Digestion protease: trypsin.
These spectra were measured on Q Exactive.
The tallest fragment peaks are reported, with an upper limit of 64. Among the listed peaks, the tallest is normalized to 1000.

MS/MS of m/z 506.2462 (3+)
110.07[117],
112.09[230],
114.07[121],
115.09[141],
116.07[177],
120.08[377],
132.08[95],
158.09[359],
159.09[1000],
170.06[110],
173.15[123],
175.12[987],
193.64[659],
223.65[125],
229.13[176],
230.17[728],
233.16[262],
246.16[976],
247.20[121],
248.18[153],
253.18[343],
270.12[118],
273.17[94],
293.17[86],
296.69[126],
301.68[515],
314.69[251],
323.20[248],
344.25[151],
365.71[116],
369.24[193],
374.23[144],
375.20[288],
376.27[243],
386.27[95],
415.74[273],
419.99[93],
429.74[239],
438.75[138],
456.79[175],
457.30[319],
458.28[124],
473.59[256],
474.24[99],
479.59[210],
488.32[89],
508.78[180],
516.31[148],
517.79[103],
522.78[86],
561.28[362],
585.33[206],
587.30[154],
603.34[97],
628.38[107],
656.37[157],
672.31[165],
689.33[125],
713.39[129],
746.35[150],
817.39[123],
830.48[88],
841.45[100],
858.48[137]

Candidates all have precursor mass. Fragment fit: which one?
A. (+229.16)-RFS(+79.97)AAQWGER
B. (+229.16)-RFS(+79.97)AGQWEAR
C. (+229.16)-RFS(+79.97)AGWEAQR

Candidate B: (+229.16)-RFS(+79.97)AGQWEAR. Matches (b and y ions) = 5 for A, 9 for B and 6 for C.

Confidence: very high, 99%
Fragment assignments: [(159.09, "W immonium"), (175.12, "y1"), (246.16, "y2"), (230.17, "whole tag"), (193.64, "b1++"), (301.68, "b3-H3PO4++"), (120.08, "F immonium"), (561.28, "y4"), (158.09, "y1-NH3"), (375.20, "y3"), (473.59, "prec-H3PO4+++"), (429.74, "b6-H3PO4++"), (112.09, "R-NH3 immonium"), (229.13, "y2-NH3"), (672.31, "y5-NH3"), (587.30, "b8-H3PO4++"), (746.35, "y6"), (516.31, "b2-NH3"), (858.48, "b6-H3PO4"), (689.33, "y5"), (817.39, "y7"), (365.71, "b5-H3PO4++"), (386.27, "b1"), (522.78, "b7-H3PO4++")]